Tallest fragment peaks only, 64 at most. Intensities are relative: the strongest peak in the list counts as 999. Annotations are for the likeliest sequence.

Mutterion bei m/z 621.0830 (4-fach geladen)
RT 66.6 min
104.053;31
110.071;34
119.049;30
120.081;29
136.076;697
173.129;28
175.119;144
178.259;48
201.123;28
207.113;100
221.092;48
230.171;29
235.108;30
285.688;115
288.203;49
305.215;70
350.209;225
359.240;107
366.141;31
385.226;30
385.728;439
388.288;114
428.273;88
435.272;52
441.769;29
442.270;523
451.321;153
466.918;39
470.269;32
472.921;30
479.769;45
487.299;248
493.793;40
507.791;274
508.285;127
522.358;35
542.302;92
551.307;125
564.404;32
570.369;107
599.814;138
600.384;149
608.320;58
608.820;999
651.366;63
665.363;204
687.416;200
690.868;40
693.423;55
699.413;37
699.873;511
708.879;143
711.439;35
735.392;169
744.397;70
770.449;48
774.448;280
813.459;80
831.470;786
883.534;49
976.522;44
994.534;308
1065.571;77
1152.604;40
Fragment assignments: 175.119 is y1 +R | 288.203 is y2 +L | 359.240 is y3 +A | 487.299 is y4 +Q | 600.384 is y5 +I | 687.416 is y6 +S | 774.448 is y7 +S | 831.470 is y8 +G | 994.534 is y9 +Y | 1065.571 is y10 +A | 1152.604 is y11 +S | 570.369 is b2 +K(tmtpro)H | 285.688 is b2^2 | 699.413 is b3 +E | 350.209 is b3^2 | 770.449 is b4 +A | 385.728 is b4^2 | 883.534 is b5 +L | 442.270 is b5^2 | 507.791 is b6^2 +M | 551.307 is b7^2 +S | 608.820 is b8^2 +D | 665.363 is b9^2 +L | 708.879 is b10^2 +S | 472.921 is b10^3 | 744.397 is b11^2 +A | 470.269 is y4-NH3 | 813.459 is y8-H2O | 976.522 is y9-H2O | 542.302 is b7-H2O^2 | 599.814 is b8-H2O^2 | 699.873 is b10-H2O^2 | 735.392 is b11-H2O^2 | 173.129 is int(LS-CO) | 201.123 is int(LS) | 207.113 is int(AY-CO) | 221.092 is int(YG) | 235.108 is int(AY) | 104.053 is imm M | 110.071 is imm H | 136.076 is imm Y | 305.215 is intact tag
Candidate peptides:
- K(tmtpro)HEALMSDLSAYGSSIQALR, probability 0.55
- (tmtpro)-KHEALMSDLSAYGSSIQALR, probability 0.40
From protein: Spectrin alpha chain, non-erythrocytic 1 (Sptan1, P16546) | Observed mass: 2480.303 Da

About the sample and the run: The sample analysed here came from Mus musculus. Sample conditions: material: heart. Digestion of the proteins employed trypsin. Acquired on Orbitrap Fusion Lumos with HCD.